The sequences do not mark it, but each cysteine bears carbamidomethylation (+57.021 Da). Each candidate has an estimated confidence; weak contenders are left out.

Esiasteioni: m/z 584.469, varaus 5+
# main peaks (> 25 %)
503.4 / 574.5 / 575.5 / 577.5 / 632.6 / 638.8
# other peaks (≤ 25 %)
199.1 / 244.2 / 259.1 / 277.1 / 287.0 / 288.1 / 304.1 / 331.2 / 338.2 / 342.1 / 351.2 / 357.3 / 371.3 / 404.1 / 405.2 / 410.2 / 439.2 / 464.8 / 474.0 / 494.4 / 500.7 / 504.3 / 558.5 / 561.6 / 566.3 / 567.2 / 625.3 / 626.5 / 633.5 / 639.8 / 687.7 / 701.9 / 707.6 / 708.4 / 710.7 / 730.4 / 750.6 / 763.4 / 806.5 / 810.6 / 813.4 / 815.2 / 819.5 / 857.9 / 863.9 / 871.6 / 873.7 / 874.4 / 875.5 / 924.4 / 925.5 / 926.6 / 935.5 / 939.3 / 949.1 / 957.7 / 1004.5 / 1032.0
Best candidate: N(deam)GNMNHKPQYPHSYEDFKGDVQPSK - 75% or NGN(deam)MNHKPQYPHSYEDFKGDVQPSK - 10% or another sequence or form - 15%
Same sequence; the site is what is uncertain.
Fragment matches (top candidate):
* 259.1 = a3
* 287.0 = b3
* 331.2 = y3
* 474.0 = b12+++
* 503.4 = y9++ or b13+++
* 558.5 = y5
* 625.3 = y11++
* 638.8 = b16+++
* 687.7 = b17+++
* 708.4 = y18+++
* 710.7 = b12++
* 730.4 = y7
* 750.6 = y13++

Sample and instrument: Organism: Arabidopsis thaliana. Cleavage enzyme: trypsin. The measurements were made on LTQ Orbitrap Velos. Low-resolution MS/MS; allow 0.5 m/z on fragment masses.